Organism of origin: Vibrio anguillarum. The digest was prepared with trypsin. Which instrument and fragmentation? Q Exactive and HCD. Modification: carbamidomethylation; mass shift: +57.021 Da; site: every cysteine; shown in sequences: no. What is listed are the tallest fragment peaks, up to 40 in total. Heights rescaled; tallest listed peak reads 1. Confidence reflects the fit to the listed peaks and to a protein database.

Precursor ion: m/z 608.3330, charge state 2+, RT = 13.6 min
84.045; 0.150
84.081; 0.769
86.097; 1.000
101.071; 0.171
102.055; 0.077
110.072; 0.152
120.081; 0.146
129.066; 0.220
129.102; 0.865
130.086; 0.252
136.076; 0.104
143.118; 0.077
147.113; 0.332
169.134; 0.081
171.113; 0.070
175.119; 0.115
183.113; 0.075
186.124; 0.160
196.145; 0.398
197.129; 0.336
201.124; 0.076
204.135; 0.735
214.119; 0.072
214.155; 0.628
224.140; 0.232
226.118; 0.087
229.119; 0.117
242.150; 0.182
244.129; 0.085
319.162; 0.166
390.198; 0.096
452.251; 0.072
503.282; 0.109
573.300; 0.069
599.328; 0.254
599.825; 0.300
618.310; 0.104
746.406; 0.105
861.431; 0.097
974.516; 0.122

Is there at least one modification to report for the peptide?
Negative.

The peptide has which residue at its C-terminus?
Residue: lysine (K).

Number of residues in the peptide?
11 residues in total.

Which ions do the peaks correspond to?
| m/z | ion |
|---|---|
| 147.113 | y1 +K |
| 204.135 | y2 +G |
| 319.162 | y3 +D |
| 390.198 | y4 +A |
| 503.282 | y5 +L |
| 618.310 | y6 +D |
| 746.406 | y7 +K |
| 861.431 | y8 +D |
| 974.516 | y9 +I |
| 242.150 | b2 +QI |
| 129.102 | y1-H2O |
| 130.086 | y1-NH3 |
| 186.124 | y2-H2O |
| 224.140 | b2-H2O |
| 452.251 | b4-H2O |
| 101.071 | a1 |
| 214.155 | a2 |
| 599.328 | precursor-H2O++ |
| 599.825 | precursor-NH3++ |
| 201.124 | internal-ID-CO |
| 229.119 | internal-ID |
| 244.129 | internal-DK |
| 84.045 | imm(Q-NH3) |
| 84.081 | imm(K-NH3) |
| 86.097 | imm(L/I) |

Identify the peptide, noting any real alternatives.
QIIDKDLADGK (99%)

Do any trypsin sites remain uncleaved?
1 altogether: after K5.

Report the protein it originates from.
Glutamine--tRNA ligase (glnS, A0AAW4BDL4), residues 14 to 24.

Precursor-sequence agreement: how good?
Theoretical m/z 608.3326; mass error +0.6 ppm.

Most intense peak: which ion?
Peak m/z 86.097 -> imm(L/I): the immonium ion of leucine or isoleucine.